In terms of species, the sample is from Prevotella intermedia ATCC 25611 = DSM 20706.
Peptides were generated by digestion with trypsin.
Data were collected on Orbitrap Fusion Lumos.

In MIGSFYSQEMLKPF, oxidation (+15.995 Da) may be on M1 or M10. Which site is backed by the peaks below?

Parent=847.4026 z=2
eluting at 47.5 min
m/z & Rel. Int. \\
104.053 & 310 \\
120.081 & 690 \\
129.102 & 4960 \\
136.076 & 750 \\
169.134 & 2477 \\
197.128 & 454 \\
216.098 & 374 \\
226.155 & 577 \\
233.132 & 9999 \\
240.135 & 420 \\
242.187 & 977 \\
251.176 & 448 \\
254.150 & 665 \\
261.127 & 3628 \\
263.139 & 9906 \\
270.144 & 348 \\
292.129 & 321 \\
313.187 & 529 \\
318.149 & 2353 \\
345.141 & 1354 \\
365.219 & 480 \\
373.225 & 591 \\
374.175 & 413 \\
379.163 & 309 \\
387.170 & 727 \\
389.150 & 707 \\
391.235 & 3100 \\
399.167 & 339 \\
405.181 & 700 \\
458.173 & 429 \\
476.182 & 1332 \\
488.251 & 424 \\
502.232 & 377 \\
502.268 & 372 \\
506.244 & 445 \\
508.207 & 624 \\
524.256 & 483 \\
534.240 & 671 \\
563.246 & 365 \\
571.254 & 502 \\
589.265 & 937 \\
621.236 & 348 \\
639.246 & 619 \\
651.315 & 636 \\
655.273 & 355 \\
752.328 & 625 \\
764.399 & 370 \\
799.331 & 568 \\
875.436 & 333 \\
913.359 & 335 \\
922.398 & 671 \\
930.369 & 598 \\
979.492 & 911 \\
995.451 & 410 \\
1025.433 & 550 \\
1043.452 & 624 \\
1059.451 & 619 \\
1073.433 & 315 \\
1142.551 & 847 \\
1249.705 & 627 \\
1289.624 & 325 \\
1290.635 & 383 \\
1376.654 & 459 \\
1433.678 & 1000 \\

The modification is assigned to M1: M[Oxidation]IGSFYSQEMLKPF. Fits M1, not M10: b2 at 261.127, b3 at 318.149 and y12 at 1433.678.

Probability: 99%
Peak assignments: 233.13 [a2] | 263.14 [y2] | 261.13 [b2] | 391.24 [y3] | 318.15 [b3] | 345.14 [SQE internal] | 476.18 [SQEM internal] | 1433.68 [y12] | 242.19 [LK internal] | 979.49 [y8] | 1142.55 [y9] | 136.08 [Imm-Y] | 387.17 [b4-H2O] | 389.15 [QEM internal] | 405.18 [b4] | 120.08 [Imm-F] | 534.24 [b5-H2O] | 254.15 [b3-CH4SO] | 651.32 [b6-CH4SO] | 508.21 [YSQE internal] | 1059.45 [b9] | 373.23 [y3-H2O] | 226.16 [KP internal] | 1376.65 [y11] | 197.13 [b2-CH4SO] | 488.25 [b5-CH4SO] | 374.18 [EML internal] | 995.45 [b9-CH4SO] | 1290.64 [y10 isotope] | 502.23 [QEML internal] | 216.10 [SQ internal] | 502.27 [EMLK internal] | 764.40 [y6] | 875.44 [y7-NH3] | 1289.62 [y10] | 292.13 [GSF internal] | 104.05 [Imm-M] | 379.16 [YSQ internal]